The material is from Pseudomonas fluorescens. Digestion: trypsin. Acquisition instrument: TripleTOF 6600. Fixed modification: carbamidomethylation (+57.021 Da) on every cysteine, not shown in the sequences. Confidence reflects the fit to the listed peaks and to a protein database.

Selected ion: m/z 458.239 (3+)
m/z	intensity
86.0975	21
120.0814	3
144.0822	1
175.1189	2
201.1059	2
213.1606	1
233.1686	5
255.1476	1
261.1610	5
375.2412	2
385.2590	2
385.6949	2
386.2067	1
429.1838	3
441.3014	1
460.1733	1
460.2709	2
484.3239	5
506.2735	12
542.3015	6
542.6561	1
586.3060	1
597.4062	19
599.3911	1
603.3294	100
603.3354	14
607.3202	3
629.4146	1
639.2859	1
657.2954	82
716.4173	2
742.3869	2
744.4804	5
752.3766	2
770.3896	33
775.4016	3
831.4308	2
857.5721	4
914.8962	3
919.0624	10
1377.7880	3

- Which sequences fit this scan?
  HGSFLDLPMSIR [0.99]

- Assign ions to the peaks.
  175.12 = y1; 375.24 = y3; 506.27 = y4; 603.33 = y5; 716.42 = y6; 831.43 = y7; 429.18 = b4; 657.30 = b6; 770.39 = b7; 385.69 = b7^2; 586.31 = y5-NH3; 639.29 = b6-H2O; 752.38 = b7-H2O; 742.39 = a7; 261.16 = internal FL; 86.10 = Imm-L/I; 120.08 = Imm-F

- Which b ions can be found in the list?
  b4, b6 and b7.

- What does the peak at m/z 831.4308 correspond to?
  Ion: y7. m/z: 831.4308. Corresponds to the last 7 residues (DLPMSIR), charge 1+.

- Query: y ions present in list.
  y1, y3, y4, y5, y6 and y7.